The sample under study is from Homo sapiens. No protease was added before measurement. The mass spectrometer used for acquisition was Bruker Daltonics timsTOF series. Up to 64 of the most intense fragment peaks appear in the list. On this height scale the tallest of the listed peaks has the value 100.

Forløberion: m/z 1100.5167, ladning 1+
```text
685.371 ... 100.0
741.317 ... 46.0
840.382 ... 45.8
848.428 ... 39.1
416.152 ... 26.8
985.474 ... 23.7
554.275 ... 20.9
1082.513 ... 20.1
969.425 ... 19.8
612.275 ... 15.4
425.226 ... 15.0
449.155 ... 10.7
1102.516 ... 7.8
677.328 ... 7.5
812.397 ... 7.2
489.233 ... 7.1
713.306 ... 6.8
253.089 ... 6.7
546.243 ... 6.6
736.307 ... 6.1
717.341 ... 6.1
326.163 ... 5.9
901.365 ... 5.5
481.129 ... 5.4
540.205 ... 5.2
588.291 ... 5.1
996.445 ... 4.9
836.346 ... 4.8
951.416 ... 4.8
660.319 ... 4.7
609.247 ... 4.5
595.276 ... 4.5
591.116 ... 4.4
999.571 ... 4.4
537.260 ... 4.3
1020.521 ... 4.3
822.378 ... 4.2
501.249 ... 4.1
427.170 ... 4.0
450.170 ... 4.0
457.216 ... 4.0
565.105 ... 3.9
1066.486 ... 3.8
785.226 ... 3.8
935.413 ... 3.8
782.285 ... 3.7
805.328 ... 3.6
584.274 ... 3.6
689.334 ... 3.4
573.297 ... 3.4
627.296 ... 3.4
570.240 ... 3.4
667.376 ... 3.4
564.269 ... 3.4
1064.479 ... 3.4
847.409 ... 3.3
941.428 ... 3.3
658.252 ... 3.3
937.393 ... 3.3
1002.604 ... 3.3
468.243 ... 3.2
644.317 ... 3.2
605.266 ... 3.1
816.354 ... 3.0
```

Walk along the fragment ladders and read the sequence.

Taking the precursor at m/z 1100.5167 with its charge of 1+, we get a neutral mass of 1099.509 Da.

Beginning at water plus a proton (19.018), read the y ions from the C-terminus:
y? 685.371: +666.353 = unidentified residues
y? 848.428: +163.057 = Y
y? 985.474: +137.046 = H
Step from the last y ion to MH+: 115.04 = D

b series from the N-terminal end, starting value H+ (1.007):
b2 253.089: +252.082 = a gap consistent with D + H
b3 416.152: +163.063 = Y
b5 612.275: +196.123 = a gap consistent with P + V
b6 741.317: +129.042 = E
b7 840.382: +99.065 = V
b8 969.425: +129.043 = E
Last b ion to whole peptide (MH+, less water): 113.08 = L/I

The steps fix DHY<gap 196.123>EVEL, where a mass stands for residues that they leave open. Any L could be I.

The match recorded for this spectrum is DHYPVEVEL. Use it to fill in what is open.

196.123 Da is PV, whose residues add up to 196.121.
Calculated mass 1099.519 Da; observed 1099.509 Da.

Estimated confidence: confident
Fragment matches:
y6	685.371
y7	848.428
y8	985.474
b2	253.089
b3	416.152
b5	612.275
b6	741.317
b7	840.382
b8	969.425
y6-H2O	667.376
b7-H2O	822.378
b8-H2O	951.416
a5	584.274
a7	812.397
a8	941.428
precursor-H2O	1082.513
internal PVE	326.163
internal YPVE	489.233
internal PVEVE	554.275